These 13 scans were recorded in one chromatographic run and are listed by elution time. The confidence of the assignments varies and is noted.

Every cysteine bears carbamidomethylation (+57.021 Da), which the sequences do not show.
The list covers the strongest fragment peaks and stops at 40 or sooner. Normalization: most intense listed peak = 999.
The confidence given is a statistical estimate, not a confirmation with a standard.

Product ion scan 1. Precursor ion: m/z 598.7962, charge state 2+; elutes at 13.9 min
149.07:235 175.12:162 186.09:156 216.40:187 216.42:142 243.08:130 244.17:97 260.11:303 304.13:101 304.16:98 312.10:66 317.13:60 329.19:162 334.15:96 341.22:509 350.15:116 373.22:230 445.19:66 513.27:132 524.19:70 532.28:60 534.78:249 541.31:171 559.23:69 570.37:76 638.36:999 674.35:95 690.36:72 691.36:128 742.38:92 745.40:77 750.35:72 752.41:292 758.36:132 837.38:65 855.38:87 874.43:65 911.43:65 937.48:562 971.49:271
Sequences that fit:
1. MQGQNPPAPTR (secure, 99%)
Precursor mass error: +0.9 ppm; Explained intensity: 47%; Cleavages seen: 7 of 10; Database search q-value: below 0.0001; Protein match: Cytoskeleton-associated protein 5 (CKAP5, A0AAA9T894); Position in protein: 812-822; Precursor neutral mass: 1195.578 Da
Peak labels: 175.12 [y1 +R], 373.22 [y3 +PT], 541.31 [y5 +PA], 638.36 [y6 +P], 752.41 [y7 +N], 937.48 [y9 +GQ], 260.11 [b2 +MQ], 317.13 [b3 +G], 445.19 [b4 +Q], 559.23 [b5 +N], 243.08 [b2-NH3], 186.09 [int(QG)]

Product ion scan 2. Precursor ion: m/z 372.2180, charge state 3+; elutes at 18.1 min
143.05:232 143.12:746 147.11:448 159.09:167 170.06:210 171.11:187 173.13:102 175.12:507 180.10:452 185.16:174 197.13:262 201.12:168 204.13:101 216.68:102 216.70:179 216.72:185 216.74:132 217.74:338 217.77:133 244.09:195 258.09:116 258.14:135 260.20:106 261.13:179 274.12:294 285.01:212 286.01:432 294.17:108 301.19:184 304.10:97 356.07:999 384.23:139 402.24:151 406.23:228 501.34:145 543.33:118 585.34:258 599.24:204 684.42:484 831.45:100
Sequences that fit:
1. AVIM(ox)VQRPGK (secure, 99%)
Precursor mass error: -0.6 ppm; Explained intensity: 26%; Cleavages seen: 7 of 9; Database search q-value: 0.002; Protein match: Laminin subunit beta-1 (LAMB1, F1MNT4); Position in protein: 627-636; Precursor neutral mass: 1113.632 Da
Peak labels: 147.11 [y1 +K], 204.13 [y2 +G], 301.19 [y3 +P], 585.34 [y5 +QR], 684.42 [y6 +V], 831.45 [y7 +M(ox)], 171.11 [b2 +AV], 143.12 [a2]

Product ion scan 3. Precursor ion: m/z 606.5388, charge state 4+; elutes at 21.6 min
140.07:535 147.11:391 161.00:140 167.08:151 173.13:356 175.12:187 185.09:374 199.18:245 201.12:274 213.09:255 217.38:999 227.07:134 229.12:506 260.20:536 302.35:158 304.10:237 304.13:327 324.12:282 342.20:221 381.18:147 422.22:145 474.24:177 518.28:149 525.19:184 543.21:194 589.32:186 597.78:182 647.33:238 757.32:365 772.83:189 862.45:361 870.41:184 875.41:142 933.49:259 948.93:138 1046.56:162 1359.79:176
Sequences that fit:
1. QTEDSLANEHDHLASKEEELK (probable, 90%)
Precursor mass error: +0.5 ppm; Explained intensity: 29%; Cleavages seen: 8 of 20; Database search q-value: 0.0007; Protein match: Kinectin 1 (KTN1, A0AAA9SFW6); Position in protein: 618-638; Precursor neutral mass: 2422.126 Da
Peak labels: 147.11 [y1 +K], 260.20 [y2 +L], 518.28 [y4 +EE], 647.33 [y5 +E], 862.45 [y7 +SK], 933.49 [y8 +A], 1046.56 [y9 +L], 875.41 [y15++], 213.09 [b2-NH3], 543.21 [b5-H2O], 772.83 [b14-NH3++]

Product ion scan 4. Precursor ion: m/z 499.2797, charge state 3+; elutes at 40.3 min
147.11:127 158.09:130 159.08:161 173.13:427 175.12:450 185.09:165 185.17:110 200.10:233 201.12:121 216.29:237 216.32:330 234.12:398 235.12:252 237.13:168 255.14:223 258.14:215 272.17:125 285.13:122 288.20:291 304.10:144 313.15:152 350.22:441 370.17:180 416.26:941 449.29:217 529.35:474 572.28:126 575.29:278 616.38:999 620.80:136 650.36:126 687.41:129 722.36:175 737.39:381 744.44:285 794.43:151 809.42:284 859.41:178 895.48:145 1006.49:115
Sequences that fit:
1. LVHVSSEGASLQLR (secure, 99%)
Precursor mass error: +1.2 ppm; Explained intensity: 54%; Cleavages seen: 9 of 13; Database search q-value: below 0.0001; Protein match: Lysosomal alpha-glucosidase (GAA, Q9MYM4); Position in protein: 874-887; Precursor neutral mass: 1494.817 Da
Peak labels: 175.12 [y1 +R], 288.20 [y2 +L], 416.26 [y3 +Q], 529.35 [y4 +L], 616.38 [y5 +S], 687.41 [y6 +A], 744.44 [y7 +G], 350.22 [b3 +LVH], 449.29 [b4 +V], 809.42 [b8], 158.09 [y1-NH3], 185.17 [a2], 159.08 [int(AS)], 173.13 [int(SL-CO)], 201.12 [int(SL)], 237.13 [int(VH)]

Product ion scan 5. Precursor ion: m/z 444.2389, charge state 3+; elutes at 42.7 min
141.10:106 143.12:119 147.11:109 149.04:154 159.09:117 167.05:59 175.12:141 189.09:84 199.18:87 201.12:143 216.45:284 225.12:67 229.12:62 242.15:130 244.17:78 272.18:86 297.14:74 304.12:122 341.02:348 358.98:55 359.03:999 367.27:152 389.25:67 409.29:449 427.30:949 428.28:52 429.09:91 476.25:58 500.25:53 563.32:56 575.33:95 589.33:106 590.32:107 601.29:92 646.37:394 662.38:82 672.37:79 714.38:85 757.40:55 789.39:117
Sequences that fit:
1. FGEGIIITTHDK (probable, 90%)
Precursor mass error: +1.5 ppm; Explained intensity: 5%; Cleavages seen: 4 of 11; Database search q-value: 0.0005; Protein match: Activating signal cointegrator 1 complex subunit 3 (ascc3, E1BNG3); Position in protein: 861-872; Precursor neutral mass: 1329.695 Da
Peak labels: 147.11 [y1 +K], 500.25 [y4 +THD], 601.29 [y5 +T], 714.38 [y6 +I]

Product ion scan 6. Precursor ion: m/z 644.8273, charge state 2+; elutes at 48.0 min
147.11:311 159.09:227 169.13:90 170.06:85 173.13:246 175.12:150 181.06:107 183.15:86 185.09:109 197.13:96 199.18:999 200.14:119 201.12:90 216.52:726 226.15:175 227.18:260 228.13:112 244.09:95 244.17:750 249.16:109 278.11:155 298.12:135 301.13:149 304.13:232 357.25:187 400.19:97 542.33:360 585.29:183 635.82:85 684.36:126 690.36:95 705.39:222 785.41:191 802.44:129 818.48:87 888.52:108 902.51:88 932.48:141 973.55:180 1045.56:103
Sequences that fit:
1. QDLFTVHMAAR (probable, 90%)
Precursor mass error: +0.5 ppm; Explained intensity: 13%; Cleavages seen: 6 of 10; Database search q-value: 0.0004; Protein match: V-type proton ATPase subunit H (ATP6V1H, O46563); Position in protein: 133-143; Precursor neutral mass: 1287.640 Da
Peak labels: 175.12 [y1 +R], 585.29 [y5], 684.36 [y6 +V], 785.41 [y7 +T], 932.48 [y8 +F], 1045.56 [y9 +L], 244.09 [b2 +QD], 635.82 [parent-H2O++]

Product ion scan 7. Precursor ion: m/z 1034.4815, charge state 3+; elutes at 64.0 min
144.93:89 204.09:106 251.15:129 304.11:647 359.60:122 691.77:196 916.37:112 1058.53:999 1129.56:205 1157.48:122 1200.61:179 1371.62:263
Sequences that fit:
1. DRPSESDELQTIQEDSAAAPGAVDAMAAQK (uncertain, 60%)
Precursor neutral mass: 3100.423 Da
Peak labels: 1058.53 [y11], 1129.56 [y12 +A], 1200.61 [y13 +A], 916.37 [b8], 1371.62 [b12]

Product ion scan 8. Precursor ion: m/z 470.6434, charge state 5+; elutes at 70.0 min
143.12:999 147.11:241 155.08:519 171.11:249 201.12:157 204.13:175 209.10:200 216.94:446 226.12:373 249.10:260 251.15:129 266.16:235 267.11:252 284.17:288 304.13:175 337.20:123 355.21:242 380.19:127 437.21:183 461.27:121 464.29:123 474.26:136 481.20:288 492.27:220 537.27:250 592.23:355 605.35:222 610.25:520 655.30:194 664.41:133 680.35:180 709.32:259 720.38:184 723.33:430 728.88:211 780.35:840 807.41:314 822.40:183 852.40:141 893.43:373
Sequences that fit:
1. SIGEDVYEKPISELDRLEEK (uncertain, 60%)
Precursor neutral mass: 2348.181 Da
Peak labels: 147.11 [y1 +K], 201.12 [b2 +SI]

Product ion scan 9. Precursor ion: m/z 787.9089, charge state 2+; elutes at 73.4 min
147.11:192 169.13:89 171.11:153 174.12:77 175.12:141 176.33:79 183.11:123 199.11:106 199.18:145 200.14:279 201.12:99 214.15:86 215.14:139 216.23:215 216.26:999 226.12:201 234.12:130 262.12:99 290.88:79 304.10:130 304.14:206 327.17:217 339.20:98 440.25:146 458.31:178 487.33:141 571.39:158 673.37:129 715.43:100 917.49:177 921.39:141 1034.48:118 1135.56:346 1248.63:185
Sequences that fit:
1. TPQISMSDIDLNLK (secure, 99%)
Precursor mass error: +0.7 ppm; Explained intensity: 32%; Cleavages seen: 7 of 13; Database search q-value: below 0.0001; Protein match: AHNAK nucleoprotein (AHNAK, A0A3Q1NE82); Position in protein: 4258-4271; Precursor neutral mass: 1573.803 Da
Peak labels: 147.11 [y1 +K], 487.33 [y4 +LNL], 715.43 [y6 +ID], 917.49 [y8 +SD], 1135.56 [y10 +SM], 1248.63 [y11 +I], 199.11 [b2 +TP], 327.17 [b3 +Q], 440.25 [b4 +I], 171.11 [a2], 339.20 [int(PQI)]

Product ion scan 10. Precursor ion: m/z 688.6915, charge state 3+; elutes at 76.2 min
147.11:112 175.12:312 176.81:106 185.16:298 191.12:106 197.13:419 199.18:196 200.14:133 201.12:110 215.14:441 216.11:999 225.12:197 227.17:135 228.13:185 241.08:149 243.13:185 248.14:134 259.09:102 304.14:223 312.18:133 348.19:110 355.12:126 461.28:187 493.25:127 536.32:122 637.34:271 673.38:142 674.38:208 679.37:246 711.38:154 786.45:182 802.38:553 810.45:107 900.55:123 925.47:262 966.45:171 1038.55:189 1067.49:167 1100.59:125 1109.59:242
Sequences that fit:
1. ELEENLNIAIDVVEAHQK (probable, 90%)
Precursor mass error: -0.4 ppm; Explained intensity: 22%; Cleavages seen: 7 of 17; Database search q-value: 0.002; Protein match: Ataxin-10 (ATXN10, Q2TBW0); Position in protein: 192-209; Precursor neutral mass: 2063.053 Da
Peak labels: 147.11 [y1 +K], 711.38 [y6], 810.45 [y7 +V], 925.47 [y8 +D], 1038.55 [y9 +I], 1109.59 [y10 +A], 243.13 [b2 +EL], 225.12 [b2-H2O], 215.14 [a2]

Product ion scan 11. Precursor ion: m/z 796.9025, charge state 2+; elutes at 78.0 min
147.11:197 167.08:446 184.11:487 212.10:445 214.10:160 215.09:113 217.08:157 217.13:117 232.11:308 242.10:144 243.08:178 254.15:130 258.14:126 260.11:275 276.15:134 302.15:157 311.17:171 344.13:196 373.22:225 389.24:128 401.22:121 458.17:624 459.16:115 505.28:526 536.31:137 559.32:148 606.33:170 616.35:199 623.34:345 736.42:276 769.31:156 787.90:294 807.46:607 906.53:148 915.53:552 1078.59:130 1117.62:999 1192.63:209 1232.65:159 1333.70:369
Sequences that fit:
1. QMTDPNVALSFLEK (secure, 99%)
Precursor mass error: -0.7 ppm; Explained intensity: 68%; Cleavages seen: 11 of 13; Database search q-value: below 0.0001; Protein match: 26S proteasome non-ATPase regulatory subunit 13 (PSMD13, Q5E964); Position in protein: 86-99; Precursor neutral mass: 1591.790 Da
Peak labels: 147.11 [y1 +K], 276.15 [y2 +E], 389.24 [y3 +L], 536.31 [y4 +F], 623.34 [y5 +S], 736.42 [y6 +L], 807.46 [y7 +A], 906.53 [y8 +V], 1117.62 [y10 +PN], 559.32 [y10++], 1232.65 [y11 +D], 1333.70 [y12 +T], 260.11 [b2 +QM], 258.14 [y2-H2O], 242.10 [b2-H2O], 243.08 [b2-NH3], 344.13 [b3-NH3], 458.17 [b4-H2O], 459.16 [b4-NH3], 232.11 [a2], 787.90 [parent-H2O++], 184.11 [int(PN-CO)], 212.10 [int(PN)], 217.08 [int(TD)], 311.17 [int(PNV)]

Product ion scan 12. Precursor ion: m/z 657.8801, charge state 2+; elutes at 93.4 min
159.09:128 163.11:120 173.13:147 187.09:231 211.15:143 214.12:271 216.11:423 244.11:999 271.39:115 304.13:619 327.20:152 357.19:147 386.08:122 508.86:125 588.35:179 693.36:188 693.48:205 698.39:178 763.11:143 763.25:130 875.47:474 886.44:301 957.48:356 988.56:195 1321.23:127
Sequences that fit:
1. AAALLTWVNSLR (probable, 90%)
Precursor mass error: +0.1 ppm; Explained intensity: 20%; Cleavages seen: 3 of 11; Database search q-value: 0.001; Protein match: Nuclear mitotic apparatus protein 1 (NUMA1, A0ABI0P0E9); Position in protein: 8-19; Precursor neutral mass: 1313.746 Da
Peak labels: 875.47 [y7], 988.56 [y8 +L], 214.12 [b3 +AAA], 327.20 [b4 +L], 159.09 [Imm-W]

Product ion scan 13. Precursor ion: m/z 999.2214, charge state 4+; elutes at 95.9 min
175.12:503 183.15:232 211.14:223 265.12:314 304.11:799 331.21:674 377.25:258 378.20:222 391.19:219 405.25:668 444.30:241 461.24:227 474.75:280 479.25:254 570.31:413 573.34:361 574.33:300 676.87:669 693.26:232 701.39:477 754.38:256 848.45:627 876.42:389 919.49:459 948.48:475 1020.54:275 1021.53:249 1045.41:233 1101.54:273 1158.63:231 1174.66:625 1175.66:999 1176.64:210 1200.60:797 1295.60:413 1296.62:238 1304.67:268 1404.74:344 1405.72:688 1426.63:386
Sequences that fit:
1. YGELLHYPQVPGSASEGDSQEPLLMDCTAFQELGVR (probable, 90%)
Precursor mass error: +0.1 ppm; Explained intensity: 37%; Cleavages seen: 13 of 35; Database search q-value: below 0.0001; Protein match: FRAS1-related extracellular matrix protein 2 (FREM2, F1MFH3); Position in protein: 230-265; Precursor neutral mass: 3992.856 Da
Peak labels: 175.12 [y1 +R], 331.21 [y3 +GV], 444.30 [y4 +L], 573.34 [y5 +E], 701.39 [y6 +Q], 848.45 [y7 +F], 919.49 [y8 +A], 1020.54 [y9 +T], 1295.60 [y11 +DC], 1426.63 [y12 +M], 876.42 [b7], 1101.54 [b9 +PQ], 1200.60 [b10 +V]

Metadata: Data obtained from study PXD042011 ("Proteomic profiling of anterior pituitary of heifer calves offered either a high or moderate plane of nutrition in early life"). Derived from Bos taurus. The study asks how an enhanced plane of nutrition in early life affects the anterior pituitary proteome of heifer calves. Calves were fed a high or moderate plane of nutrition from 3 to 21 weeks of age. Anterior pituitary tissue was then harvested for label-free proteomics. Recorded for this sample: material: anterior pituitary; treatment: high plane of nutrition; time: 21 weeks of age. Proteins were digested with trypsin. Fragment spectra were generated by HCD and measured on Q Exactive HF.